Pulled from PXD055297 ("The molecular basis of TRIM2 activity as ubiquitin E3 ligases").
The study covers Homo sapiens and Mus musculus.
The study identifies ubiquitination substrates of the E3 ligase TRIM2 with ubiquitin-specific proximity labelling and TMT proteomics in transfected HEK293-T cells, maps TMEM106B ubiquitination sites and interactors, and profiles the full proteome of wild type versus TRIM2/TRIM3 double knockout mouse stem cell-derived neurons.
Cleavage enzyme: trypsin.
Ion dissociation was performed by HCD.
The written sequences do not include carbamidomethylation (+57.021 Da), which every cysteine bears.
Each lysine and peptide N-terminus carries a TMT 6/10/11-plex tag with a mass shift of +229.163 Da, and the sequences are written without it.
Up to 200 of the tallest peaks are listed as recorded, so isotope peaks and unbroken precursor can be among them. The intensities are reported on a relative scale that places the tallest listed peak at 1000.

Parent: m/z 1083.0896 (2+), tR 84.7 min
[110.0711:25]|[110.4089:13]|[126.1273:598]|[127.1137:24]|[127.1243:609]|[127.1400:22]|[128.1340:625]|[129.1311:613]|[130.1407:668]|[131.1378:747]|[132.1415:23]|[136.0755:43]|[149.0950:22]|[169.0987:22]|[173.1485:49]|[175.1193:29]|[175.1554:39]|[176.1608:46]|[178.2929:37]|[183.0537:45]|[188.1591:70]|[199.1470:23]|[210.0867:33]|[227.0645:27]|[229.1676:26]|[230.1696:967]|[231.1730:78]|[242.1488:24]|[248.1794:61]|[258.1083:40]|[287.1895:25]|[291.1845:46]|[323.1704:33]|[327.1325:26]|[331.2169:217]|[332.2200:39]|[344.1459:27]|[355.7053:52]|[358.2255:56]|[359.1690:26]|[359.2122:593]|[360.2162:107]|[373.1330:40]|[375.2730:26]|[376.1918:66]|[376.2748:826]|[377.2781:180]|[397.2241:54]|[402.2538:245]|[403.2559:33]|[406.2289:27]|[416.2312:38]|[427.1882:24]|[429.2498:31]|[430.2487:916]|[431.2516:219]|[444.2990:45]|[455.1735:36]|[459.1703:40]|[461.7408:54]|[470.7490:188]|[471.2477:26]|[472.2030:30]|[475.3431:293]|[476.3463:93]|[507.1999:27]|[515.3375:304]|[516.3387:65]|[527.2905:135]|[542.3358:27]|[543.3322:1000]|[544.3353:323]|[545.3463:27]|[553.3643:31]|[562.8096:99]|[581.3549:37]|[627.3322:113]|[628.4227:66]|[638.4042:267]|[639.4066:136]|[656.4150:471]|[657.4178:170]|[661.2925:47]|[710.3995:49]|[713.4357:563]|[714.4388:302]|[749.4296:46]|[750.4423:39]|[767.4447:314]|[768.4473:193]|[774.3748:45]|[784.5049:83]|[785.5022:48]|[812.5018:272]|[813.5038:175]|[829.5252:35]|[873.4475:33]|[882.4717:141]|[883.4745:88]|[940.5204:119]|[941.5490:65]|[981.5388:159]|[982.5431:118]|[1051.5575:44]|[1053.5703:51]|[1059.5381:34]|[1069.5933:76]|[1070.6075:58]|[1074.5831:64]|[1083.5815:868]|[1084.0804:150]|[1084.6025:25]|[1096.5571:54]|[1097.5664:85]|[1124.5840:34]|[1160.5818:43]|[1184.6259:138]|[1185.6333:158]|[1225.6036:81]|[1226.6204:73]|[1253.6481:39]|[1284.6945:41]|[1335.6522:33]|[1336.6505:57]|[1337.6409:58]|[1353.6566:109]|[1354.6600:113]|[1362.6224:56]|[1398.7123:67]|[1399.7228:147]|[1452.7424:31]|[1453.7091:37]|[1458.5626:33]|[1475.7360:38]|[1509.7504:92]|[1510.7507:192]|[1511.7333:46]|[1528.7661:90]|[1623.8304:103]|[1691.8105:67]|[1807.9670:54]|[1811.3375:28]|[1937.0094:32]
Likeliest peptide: EALLGVQEDVDEYVK (99%)
Calculated monoisotopic mass: 2164.1669 Da; Share of listed intensity explained: 76%; Measured neutral mass: 2164.165 Da; Order not shown by the fragments: none
Peak identities:
y1: 376.2748
y2: 475.3431
y3: 638.4042
y4: 767.4447
y5: 882.4717
y6: 981.5388
y7: 1096.5571
y8: 1225.6036
y9: 1353.6566
y10: 1452.7424
y11: 1509.7504
b1: 359.2122
b2: 430.2487
b3: 543.3322
b4: 656.4150
b5: 713.4357
b6: 812.5018
b8: 1069.5933
b9: 1184.6259
b11: 1398.7123
y4-H2O: 749.4296
y9-H2O: 1335.6522
y9-NH3: 1336.6505
b12-NH3: 1510.7507
a1: 331.2169
a2: 402.2538
a3: 515.3375
a4: 628.4227
a6: 784.5049
precursor-NH3^2+: 1074.5831
internal QE: 258.1083
internal EDV: 344.1459
internal QED: 373.1330
internal EDVD: 459.1703
internal VQED: 472.2030
imm Y: 136.0755
cleaved tag: 230.1696
reporter ion: 126.1273
reporter ion: 127.1243
reporter ion: 128.1340
reporter ion: 129.1311
reporter ion: 130.1407
reporter ion: 131.1378
reporter ion isotope: 132.1415
cleaved tag isotope: 231.1730
a1 isotope: 332.2200
b1 isotope: 360.2162
y1 isotope: 377.2781
a2 isotope: 403.2559
b2 isotope: 431.2516
y2 isotope: 476.3463
a3 isotope: 516.3387
b3 isotope: 544.3353
y3 isotope: 639.4066
b4 isotope: 657.4178
b5 isotope: 714.4388
y4 isotope: 768.4473
a6 isotope: 785.5022
b6 isotope: 813.5038
y5 isotope: 883.4745
y6 isotope: 982.5431
b9 isotope: 1185.6333
y9 isotope: 1354.6600